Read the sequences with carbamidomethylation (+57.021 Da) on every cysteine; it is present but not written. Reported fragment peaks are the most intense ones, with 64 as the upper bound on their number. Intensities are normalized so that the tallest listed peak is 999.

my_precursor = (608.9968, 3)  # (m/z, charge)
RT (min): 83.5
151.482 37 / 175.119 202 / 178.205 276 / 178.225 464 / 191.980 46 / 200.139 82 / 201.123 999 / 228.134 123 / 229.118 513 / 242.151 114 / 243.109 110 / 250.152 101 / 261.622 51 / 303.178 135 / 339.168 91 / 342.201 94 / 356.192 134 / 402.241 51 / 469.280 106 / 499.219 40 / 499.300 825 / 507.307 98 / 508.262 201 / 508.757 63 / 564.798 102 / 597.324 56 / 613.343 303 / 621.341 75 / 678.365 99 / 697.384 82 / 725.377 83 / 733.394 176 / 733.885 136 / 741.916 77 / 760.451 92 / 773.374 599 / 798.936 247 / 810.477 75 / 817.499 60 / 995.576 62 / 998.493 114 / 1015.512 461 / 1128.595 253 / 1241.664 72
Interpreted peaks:
y1	175.119
internal NL-CO	200.139
a2	201.123
internal NL	228.134
b2	229.118
internal LQ	242.151
internal QN	243.109
y4^2	250.152
y2	303.178
b3	342.201
internal LQN	356.192
y3	402.241
internal LLQN	469.280
y4	499.300
y7^2	508.262
y8^2	564.798
y5	613.343
y9^2	621.341
y10^2	678.365
b6	697.384
y11-NH3^2	733.885
y6	773.374
y12^2	798.936
b7	810.477
y7-NH3	998.493
y7	1015.512
y8	1128.595
y9	1241.664
Proposed peptides:
  DLLQNLLK(gg)CNPVQR 0.99
Formula: C77H133N25O24S | Precursor error: +0.5 ppm | Cleavages seen: 12 of 13 | From protein: Cyclin-dependent kinase 5 (CDK5, Q00535) | Residues whose order the peaks leave open: D1-L2

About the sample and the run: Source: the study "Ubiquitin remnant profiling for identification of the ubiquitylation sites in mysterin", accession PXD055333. This sample is of Homo sapiens origin. Sample details: strain: HEK293T; material: cells; genotype: mysterin RING finger mutant (H4014N) overexpression; extract: K-ε-GG ubiquitin remnant peptide enrichment. Cleavage enzyme: trypsin. Fragmentation was carried out by HCD, with Orbitrap Fusion Lumos as the instrument.